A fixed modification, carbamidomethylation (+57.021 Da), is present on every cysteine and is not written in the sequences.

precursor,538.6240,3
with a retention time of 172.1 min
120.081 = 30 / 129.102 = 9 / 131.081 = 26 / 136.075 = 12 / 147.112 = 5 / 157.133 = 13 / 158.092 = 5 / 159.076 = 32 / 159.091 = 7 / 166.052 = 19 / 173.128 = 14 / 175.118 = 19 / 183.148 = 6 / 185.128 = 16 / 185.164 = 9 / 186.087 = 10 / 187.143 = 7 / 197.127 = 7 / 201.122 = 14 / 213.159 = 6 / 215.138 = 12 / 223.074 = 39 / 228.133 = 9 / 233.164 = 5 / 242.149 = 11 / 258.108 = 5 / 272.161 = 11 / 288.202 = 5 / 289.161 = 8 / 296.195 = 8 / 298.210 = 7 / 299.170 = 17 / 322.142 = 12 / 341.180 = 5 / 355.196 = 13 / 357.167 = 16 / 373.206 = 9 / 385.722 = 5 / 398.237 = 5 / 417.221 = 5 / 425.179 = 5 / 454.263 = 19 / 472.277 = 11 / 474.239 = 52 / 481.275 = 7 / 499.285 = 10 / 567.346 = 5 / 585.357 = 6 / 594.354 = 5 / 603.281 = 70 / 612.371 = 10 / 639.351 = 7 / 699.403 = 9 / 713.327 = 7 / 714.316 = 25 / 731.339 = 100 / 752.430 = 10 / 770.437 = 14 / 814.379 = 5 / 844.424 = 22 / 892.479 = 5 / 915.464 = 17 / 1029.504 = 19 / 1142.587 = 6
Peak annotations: y6 at 731.339 | y5 at 603.281 | y4 at 474.239 | b2 at 159.076 | a2 at 131.081 | y6-NH3 at 714.316 | y7 at 844.424 | y9 at 1029.504 | y1 at 175.118 | b5-H2O at 454.263 | internal INA at 299.170 | y8 at 915.464 | internal AI at 185.128 | y6-H2O++ at 357.167 | internal TV at 201.122 | b8 at 770.437 | internal TV-CO at 173.128 | internal AI-CO at 157.133 | b4-H2O at 355.196 | internal IT at 215.138 | b3 at 272.161 | b5 at 472.277 | internal LQ at 242.149 | b8-H2O at 752.430 | internal NA at 186.087 | b7 at 699.403 | b4 at 373.206 | internal IN at 228.133 | internal VI-CO at 185.164 | y2 at 289.161 | internal IT-H2O at 197.127 | internal IT-CO at 187.143 | y6-H2O at 713.327 | y10 at 1142.587 | internal VI at 213.159 | b6 at 585.357 | y1-NH3 at 158.092 | internal QE at 258.108 | internal VINA at 398.237 | b6-H2O at 567.346 | y3 at 417.221
Ranked matches:
1. SAITVINALQEGQNR (prob. 99%)
Precursor error: -1.9 ppm | Share of listed intensity explained: 75% | Bonds covered: 13 of 14 | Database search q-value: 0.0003 | Stretches of unproven order: S1-A2

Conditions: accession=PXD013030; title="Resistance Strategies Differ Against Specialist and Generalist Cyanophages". Recorded for this sample: organism: Synechococcus; treatment: cyanophage infection. The peptides come from proteins digested with trypsin. Fragmentation by HCD; spectra measured on Q Exactive.